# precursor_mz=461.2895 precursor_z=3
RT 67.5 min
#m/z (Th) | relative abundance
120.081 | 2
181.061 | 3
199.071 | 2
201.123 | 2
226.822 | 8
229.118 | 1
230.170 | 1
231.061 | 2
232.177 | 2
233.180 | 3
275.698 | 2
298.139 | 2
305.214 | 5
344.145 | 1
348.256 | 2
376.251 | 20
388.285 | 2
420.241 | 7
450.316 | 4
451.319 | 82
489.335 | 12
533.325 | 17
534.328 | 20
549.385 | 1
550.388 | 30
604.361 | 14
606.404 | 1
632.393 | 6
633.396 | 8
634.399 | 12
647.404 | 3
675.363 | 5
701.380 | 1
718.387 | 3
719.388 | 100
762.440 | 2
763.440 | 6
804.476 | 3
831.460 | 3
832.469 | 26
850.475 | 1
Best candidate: [+304.2071]-ALDDLVK[+304.2071] (prob. 50%); else [+304.2071]-AIDDLVK[+304.2071] (prob. 50%)
What each peak is, taking the likeliest candidate: 201.123: int LD-CO; 229.118: int LD; 231.061: int DD; 275.698: y2++; 305.214: whole tag; 344.145: int LDD; 348.256: a1; 376.251: b1; 451.319: y1; 489.335: b2; 550.388: y2; 604.361: b3; 701.380: b4-H2O; 719.388: b4; 804.476: a5; 832.469: b5

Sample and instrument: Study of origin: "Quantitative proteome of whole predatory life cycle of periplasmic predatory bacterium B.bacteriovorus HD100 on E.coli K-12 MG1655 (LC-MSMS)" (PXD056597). Source species: Bdellovibrio bacteriovorus HD100. Experimental condition: strain: HD100 and K-12 MG1655; material: cell pellet; genotype: wild type; medium: Ca/HEPES buffer. Protease for the digest: trypsin. The instrument used was Orbitrap Fusion Lumos.